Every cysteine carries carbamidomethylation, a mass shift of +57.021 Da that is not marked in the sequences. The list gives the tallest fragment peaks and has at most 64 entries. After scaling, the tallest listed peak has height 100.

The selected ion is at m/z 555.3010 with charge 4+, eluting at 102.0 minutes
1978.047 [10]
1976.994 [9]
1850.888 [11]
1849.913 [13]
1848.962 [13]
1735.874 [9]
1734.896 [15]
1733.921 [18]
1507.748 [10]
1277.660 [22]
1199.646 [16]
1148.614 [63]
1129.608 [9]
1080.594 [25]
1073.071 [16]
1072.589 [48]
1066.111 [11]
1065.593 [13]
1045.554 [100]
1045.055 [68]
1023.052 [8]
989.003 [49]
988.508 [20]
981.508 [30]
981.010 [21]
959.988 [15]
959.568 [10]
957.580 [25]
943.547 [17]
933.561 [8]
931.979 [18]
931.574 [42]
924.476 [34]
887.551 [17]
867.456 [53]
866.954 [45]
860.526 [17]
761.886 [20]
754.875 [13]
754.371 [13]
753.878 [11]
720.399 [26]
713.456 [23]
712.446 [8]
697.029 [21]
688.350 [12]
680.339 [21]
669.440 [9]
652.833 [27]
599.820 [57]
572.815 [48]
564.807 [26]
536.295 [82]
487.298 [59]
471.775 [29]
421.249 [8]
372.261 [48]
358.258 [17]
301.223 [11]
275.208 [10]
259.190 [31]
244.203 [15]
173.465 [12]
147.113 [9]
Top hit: ILGADLIFACGETEKPEVKK (near certain)
PTMs: only the fixed ones
Formula: C99H164N24O31S
Calculated mass: 2217.1715 Da
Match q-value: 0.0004
Protein match: Microtubule-actin cross-linking factor 1, isoforms 6/7 (Macf1, Q69ZZ9)
Measured neutral mass: 2217.175 Da
Order not fixed by the main ion series: D5-I7, A9-C10, K15-P16
Fragment assignments:
y1	147.113
c2	244.203
z2	259.190
y2	275.208
c3	301.223
z3	358.258
c4	372.261
z7++	421.249
z8++	471.775
z4	487.298
z9++	536.295
z10++	564.807
z12++	680.339
z6	712.446
c7	713.456
z13++	753.878
c8	860.526
c16++	866.954
c16++ isotope	867.456
z16++	924.476
z8+H	943.547
z17++	959.988
c18++	981.010
c18++ isotope	981.508
z18++	988.508
c19++	1045.055
c19++ isotope	1045.554
z9+H	1072.589
z10+H	1129.608
c11	1148.614
c12	1277.660
c14	1507.748
z15+H	1733.921
z18+H	1976.994

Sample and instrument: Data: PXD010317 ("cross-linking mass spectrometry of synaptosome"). Sample species: Mus musculus. Sample conditions: run type: fraction series; strain: C57BL/6; material: cerebellum; extract: synaptosome fraction; treatment: DSSO cross-linking; fraction: SCX fraction 17. The enzyme used for digestion was trypsin. Instrument and fragmentation method: LTQ Orbitrap Elite, ETD.